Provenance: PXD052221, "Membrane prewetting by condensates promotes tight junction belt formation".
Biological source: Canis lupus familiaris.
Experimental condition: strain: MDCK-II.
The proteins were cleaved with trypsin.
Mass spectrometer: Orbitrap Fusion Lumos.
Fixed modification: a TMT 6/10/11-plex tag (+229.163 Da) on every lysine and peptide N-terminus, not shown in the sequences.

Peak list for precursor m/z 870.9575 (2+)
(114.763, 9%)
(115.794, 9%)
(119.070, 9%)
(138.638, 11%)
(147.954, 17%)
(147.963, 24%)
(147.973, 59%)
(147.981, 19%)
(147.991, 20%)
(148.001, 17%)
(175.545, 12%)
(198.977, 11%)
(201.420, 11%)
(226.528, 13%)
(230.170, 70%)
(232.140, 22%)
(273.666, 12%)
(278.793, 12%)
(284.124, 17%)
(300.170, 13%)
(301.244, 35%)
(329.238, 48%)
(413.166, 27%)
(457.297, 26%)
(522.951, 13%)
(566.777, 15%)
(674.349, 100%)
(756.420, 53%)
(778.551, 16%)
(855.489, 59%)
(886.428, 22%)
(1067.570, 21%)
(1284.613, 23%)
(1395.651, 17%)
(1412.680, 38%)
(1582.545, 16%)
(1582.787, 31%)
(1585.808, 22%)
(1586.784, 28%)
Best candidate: VQGGGGAVPDAELEGR - highly likely, 90%
PTMs: only the fixed ones
Chemical formula: C70[13C]4H122N21[15N]O26
Error: -0.0 ppm
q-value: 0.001
Identified fragments:
ion	m/z
y6	674.35
cleaved tag	230.17
b8	855.49
b7	756.42
b1	329.24
y15	1412.68
a1	301.24
internal PDAE	413.17
b2	457.30
y14	1284.61
y2	232.14
y8	886.43
b10	1067.57
internal PDA	284.12
y15-NH3	1395.65